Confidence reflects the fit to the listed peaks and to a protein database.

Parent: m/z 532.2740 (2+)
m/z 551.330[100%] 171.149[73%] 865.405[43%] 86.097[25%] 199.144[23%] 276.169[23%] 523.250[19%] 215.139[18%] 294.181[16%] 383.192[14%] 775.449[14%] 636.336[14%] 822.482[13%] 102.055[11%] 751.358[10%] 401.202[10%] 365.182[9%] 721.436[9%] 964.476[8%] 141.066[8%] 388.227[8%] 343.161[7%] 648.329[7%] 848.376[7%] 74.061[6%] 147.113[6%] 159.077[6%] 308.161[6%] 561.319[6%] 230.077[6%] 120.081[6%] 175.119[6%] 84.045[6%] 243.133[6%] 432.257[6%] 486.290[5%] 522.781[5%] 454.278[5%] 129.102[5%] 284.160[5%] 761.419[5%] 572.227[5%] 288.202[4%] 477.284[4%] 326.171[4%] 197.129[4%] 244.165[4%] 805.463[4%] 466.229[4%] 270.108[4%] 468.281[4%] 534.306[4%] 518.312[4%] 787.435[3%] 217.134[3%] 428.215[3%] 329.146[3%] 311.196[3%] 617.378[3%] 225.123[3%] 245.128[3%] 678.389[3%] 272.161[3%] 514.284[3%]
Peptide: VVNDLGGDFK
Certainty: 0.99
Modifications: none
Share of listed intensity explained: 45%
Cleavages seen: 8 of 9
Stretches of unproven order: G7-D8
Assigned peaks: {"86.10": "Imm-L/I", "120.08": "Imm-F", "129.10": "y1-18", "147.11": "y1", "171.15": "a2", "199.14": "b2", "230.08": "int GGD", "276.17": "y2-18", "294.18": "y2", "329.15": "int VND", "343.16": "int NDL", "428.22": "b4", "466.23": "y4", "523.25": "y5", "636.34": "y6", "751.36": "y7", "848.38": "y8-17", "865.41": "y8", "964.48": "y9"}

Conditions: The sample was obtained from Homo sapiens. The sample: run type: fraction series; strain: Hep3B; material: cells; health: hepatocellular carcinoma; method: Q Exactive, data-dependent LC-MS/MS; fraction: fraction 1. Fragmented using HCD.